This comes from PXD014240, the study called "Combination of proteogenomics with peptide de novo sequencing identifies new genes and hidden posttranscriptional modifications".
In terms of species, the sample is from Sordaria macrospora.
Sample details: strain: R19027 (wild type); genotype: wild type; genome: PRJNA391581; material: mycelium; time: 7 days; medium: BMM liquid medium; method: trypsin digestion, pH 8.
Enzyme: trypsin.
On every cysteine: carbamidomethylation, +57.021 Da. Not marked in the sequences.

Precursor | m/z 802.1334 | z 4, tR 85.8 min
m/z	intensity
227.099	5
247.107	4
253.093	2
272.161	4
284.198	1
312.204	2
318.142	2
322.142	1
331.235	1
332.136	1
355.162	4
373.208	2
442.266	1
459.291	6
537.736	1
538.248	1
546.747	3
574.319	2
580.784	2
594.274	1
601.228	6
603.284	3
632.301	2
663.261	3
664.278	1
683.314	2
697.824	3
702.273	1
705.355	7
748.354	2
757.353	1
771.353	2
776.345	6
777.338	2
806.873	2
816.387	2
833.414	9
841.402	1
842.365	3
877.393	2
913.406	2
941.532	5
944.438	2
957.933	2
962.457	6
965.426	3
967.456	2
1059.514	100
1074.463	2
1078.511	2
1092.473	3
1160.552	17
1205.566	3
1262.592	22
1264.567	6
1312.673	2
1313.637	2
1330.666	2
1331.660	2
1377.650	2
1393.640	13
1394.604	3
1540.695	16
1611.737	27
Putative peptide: HDWSHITSQIGMFAYTGLTPEQMDQLAK
ID confidence: 99%
Calculated mass: 3204.5009 Da
Precursor error: +1.1 ppm
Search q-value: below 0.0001
From protein: Aspartate aminotransferase (SMACR_08142, A0A8S8ZH96)
Organism: Sordaria macrospora
Observed mass: 3204.504 Da
Annotated peaks:
227.099	5	unassigned
247.107	4	unassigned
253.093	2	b2
272.161	4	int TGL
284.198	1	unassigned
312.204	2	unassigned
318.142	2	unassigned
322.142	1	b8+++
331.235	1	y3
332.136	1	b5++
355.162	4	int PEQ
373.208	2	int TGLT
442.266	1	y4-NH3
459.291	6	y4
537.736	1	b9-H2O++
538.248	1	unassigned
546.747	3	b9++
574.319	2	y5
580.784	2	y10++
594.274	1	b10-H2O++
601.228	6	int PEQMD
603.284	3	b10++
632.301	2	unassigned
663.261	3	b5
664.278	1	unassigned
683.314	2	unassigned
697.824	3	unassigned
702.273	1	unassigned
705.355	7	y6
748.354	2	a6
757.353	1	unassigned
771.353	2	unassigned
776.345	6	b6
777.338	2	unassigned
806.873	2	unassigned
816.387	2	y7-NH3
833.414	9	y7
841.402	1	unassigned
842.365	3	unassigned
877.393	2	b7
913.406	2	unassigned
941.532	5	unassigned
944.438	2	y8-H2O
957.933	2	b17-H2O++
962.457	6	y8
965.426	3	unassigned
967.456	2	unassigned
1059.514	100	y9
1074.463	2	b9-H2O
1078.511	2	unassigned
1092.473	3	b9
1160.552	17	y10
1205.566	3	b10
1262.592	22	b11
1264.567	6	unassigned
1312.673	2	y12-H2O
1313.637	2	y12-NH3
1330.666	2	y12
1331.660	2	y24-H2O++
1377.650	2	unassigned
1393.640	13	b12
1394.604	3	unassigned
1540.695	16	b13
1611.737	27	b14